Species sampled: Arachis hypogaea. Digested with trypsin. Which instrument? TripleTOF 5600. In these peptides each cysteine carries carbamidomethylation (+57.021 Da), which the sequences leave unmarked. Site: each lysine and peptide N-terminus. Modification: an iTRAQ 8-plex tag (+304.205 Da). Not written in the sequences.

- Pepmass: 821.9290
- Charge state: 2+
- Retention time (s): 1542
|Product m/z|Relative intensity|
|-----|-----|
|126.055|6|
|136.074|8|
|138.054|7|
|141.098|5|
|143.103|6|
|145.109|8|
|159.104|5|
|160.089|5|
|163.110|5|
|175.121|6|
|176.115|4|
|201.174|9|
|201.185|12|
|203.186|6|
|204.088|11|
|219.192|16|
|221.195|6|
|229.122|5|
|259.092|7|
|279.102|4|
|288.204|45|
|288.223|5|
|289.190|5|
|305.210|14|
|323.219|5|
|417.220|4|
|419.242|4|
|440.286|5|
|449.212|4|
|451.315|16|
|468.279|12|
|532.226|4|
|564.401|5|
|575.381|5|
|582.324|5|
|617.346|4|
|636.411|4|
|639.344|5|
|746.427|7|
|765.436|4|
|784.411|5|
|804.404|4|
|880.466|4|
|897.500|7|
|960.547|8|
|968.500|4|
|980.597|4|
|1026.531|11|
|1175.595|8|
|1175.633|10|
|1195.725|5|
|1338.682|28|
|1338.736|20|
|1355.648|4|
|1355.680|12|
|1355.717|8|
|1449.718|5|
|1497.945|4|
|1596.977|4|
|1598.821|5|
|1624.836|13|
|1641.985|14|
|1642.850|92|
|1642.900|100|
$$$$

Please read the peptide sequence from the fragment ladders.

The precursor appears at m/z 821.9290 with charge 2+; its neutral mass is 1641.843 Da.

Starting from water plus a proton (19.018), the y series reads from the C-terminus:
y1 175.121: +156.103 = R
y2 288.204: +113.083 = L/I
y? 617.346: +329.142 = an open gap
Going from the last y ion to the whole peptide (MH+): 1025.50 = an open gap

From the N-terminus, the b series, with one proton (1.007) as its origin:
b1 468.279: +467.272 = Y with the terminal +304.21
b2 582.324: +114.045 = N
b4 784.411: +202.087 = maybe A + M, or T + T; order not shown
b5 897.500: +113.089 = L/I
b6 1026.531: +129.031 = E

These singly charged ions give only part of the sequence: YN[202.087]LE[329.142]LR. L is written for L/I.

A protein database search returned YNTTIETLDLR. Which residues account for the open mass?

TT weighs 202.095, for the gap of 202.087.
TLD weighs 329.159, for the gap of 329.142.
Peptide mass: 1641.888 Da (calculated).

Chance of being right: 99%
Ions assigned:
136.074	imm Y
175.121	y1
288.204	y2
305.210	intact tag
440.286	a1
468.279	b1
582.324	b2
617.346	y5
746.427	y6
784.411	b4
880.466	b5-NH3
897.500	b5
960.547	y8
1026.531	b6
1175.633	y10
1338.682	b9-NH3
1355.717	b9
1642.900	precursor